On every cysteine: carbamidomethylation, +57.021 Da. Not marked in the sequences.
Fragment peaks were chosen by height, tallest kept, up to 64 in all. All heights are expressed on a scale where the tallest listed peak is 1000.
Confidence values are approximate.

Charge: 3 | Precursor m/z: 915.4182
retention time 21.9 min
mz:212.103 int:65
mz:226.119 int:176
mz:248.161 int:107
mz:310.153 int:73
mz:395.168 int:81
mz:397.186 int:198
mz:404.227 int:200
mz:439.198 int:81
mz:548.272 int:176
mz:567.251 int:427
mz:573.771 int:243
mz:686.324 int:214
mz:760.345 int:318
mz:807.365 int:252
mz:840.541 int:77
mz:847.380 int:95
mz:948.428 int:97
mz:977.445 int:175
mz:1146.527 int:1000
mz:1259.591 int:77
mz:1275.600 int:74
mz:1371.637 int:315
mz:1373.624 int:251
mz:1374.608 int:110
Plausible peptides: {"TAHEQPPESPGGANPGAPTTSPDQGDTK": 0.90}
Modifications: none
Chemical formula: C113H174N34O46
Mass error: +0.2 ppm
Explained intensity: 89%
Source protein: TolB protein protein (MXAN_2422, Q1D9N1)
Precursor neutral mass: 2743.233 Da
Residues the ladder does not order: T1-H3, P6-S9, P10-G11, G12-N14, P15-A17, P18-T19, P22-D23, Q24-D26, T27-K28
Peaks accounted for: 212.10 -> int NP; 226.12 -> int QP; 248.16 -> y2; 310.15 -> b3; 395.17 -> int HEQ; 397.19 -> int PGGAN; 439.20 -> b4; 548.27 -> y5; 567.25 -> b5; 573.77 -> y11²⁺; 686.32 -> y14²⁺; 760.35 -> y7; 807.37 -> y17²⁺; 847.38 -> y8; 948.43 -> y9; 977.45 -> b9; 1146.53 -> y11; 1371.64 -> y14; 1373.62 -> b14

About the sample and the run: Sample origin: Myxococcus xanthus DK 1622. The sample: strain: DK1622 derivative. Digested with trypsin. Instrument: Q Exactive.